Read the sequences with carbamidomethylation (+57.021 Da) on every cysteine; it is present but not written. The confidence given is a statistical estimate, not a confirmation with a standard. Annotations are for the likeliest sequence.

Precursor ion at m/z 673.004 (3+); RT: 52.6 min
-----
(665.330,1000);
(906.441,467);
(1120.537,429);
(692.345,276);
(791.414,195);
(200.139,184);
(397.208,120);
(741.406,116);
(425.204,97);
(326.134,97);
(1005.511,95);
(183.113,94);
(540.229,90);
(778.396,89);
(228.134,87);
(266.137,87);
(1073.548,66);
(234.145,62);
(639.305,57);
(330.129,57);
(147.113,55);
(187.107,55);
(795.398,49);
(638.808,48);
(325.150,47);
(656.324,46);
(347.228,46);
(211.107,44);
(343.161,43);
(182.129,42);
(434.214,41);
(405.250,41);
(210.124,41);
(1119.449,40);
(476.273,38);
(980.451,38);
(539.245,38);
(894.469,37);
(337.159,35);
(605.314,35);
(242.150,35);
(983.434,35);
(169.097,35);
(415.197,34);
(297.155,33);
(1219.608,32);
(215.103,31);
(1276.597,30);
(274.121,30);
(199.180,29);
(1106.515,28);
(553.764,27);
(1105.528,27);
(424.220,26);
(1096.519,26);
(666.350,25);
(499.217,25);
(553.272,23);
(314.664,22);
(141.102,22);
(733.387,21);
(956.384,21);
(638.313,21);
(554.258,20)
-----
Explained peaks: 147.11 y1 +K, 778.40 y6, 980.45 y8 +SD, 1276.60 y11 +PAQ, 638.81 y11++, 337.16 b3 +HAQ, 434.21 b4 +P, 266.14 b5++ +P, 314.66 b6++ +P, 741.41 b7 +L, 211.11 y3-H2O++, 639.31 y11++ isotope
Sequences that fit:
1) HAQPPPLPAQSDPELYEK | 0.90
Modified residues: none | Elemental formula: C91H137N23O29 | Matched intensity: 13% | Bond coverage: 8 of 17 | From protein: SR-related CTD associated factor 8 (SCAF8, A0AAA9T6R9) | Species: Bos taurus | Precursor neutral mass: 2015.990 Da | Stretches of unproven order: H1-Q3, P8-Q10, S11-D12, P13-E17

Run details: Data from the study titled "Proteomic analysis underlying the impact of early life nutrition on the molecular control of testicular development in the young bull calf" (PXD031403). The sample analysed here came from Bos taurus. Sample details: material: testes parenchyma. The sample was digested using trypsin. Recorded with HCD fragmentation (instrument: Q Exactive).